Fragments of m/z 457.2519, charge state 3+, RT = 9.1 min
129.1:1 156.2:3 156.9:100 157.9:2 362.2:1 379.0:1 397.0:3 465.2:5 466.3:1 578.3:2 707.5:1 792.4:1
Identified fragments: y7+ (792.4); y7++ (397.0); b3++ +RGP (156.2); b5+ +PG (465.2); b6+ +L (578.3); b7+ +E (707.5); b5+ M+1 (466.3)
Best candidate: RGPPGLEEATSKK
Certainty: highly likely, 90%
Modifications: none | Mass error: -1.6 ppm | Share of listed intensity explained: 14% | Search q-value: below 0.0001 | Source protein: Ubiquitin carboxyl-terminal hydrolase 19 (Usp19, Q3UJD6) | Taxon: Mus musculus | Neutral mass: 1368.734 Da | Residues the ladder does not order: R1-P3, P4-G5, E8-K13

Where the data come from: The sample is from Mus musculus. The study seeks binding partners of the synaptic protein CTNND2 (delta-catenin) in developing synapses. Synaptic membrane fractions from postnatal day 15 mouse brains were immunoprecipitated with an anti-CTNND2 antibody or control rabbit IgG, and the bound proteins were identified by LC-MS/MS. Conditions of this sample: strain: Swiss; material: brain synaptic membrane fraction; time: postnatal day 15. The peptides result from digestion with trypsin. Instrument: Orbitrap Fusion; fragmentation: HCD. The fragment scans are low resolution (about ±0.5 m/z).